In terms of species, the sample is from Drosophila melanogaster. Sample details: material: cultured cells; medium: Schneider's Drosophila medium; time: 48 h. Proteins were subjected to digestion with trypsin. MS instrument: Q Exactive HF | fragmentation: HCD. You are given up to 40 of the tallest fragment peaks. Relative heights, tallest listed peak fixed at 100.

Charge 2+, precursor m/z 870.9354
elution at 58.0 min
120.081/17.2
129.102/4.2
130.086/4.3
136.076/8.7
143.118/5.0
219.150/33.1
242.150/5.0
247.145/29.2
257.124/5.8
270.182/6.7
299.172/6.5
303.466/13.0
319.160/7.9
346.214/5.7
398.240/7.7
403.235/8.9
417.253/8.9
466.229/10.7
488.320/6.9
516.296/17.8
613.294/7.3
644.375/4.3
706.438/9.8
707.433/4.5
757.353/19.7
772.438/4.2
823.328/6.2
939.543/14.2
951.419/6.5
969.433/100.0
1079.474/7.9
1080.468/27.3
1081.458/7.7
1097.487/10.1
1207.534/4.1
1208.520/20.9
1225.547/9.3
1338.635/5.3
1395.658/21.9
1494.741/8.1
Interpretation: FVVGLQQPDGSFFGDK (high)
Modified residues: none; Elemental formula: C81H117N19O24; Monoisotopic mass: 1739.8519 Da; Intensity explained: 80%; Bond coverage: 10 of 15; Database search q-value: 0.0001; Taxon: Drosophila melanogaster; Observed mass: 1739.856 Da
Peaks accounted for: y9 (969.433) | a2 (219.150) | b2 (247.145) | y10-NH3 (1080.468) | y13 (1395.658) | y11-NH3 (1208.520) | y7 (757.353) | imm(F) (120.081) | y4 (466.229) | y10 (1097.487) | y11 (1225.547) | b4 (403.235) | y14 (1494.741) | y3 (319.160) | y10-H2O (1079.474) | internal VGLQ (398.240) | y5 (613.294) | internal VGL (270.182) | internal GLQ (299.172) | y9-H2O (951.419) | internal QQ (257.124) | b3 (346.214) | y12 (1338.635) | internal LQ (242.150) | y1-NH3 (130.086) | b6 (644.375) | b7 (772.438) | y1-H2O (129.102) | y11-H2O (1207.534)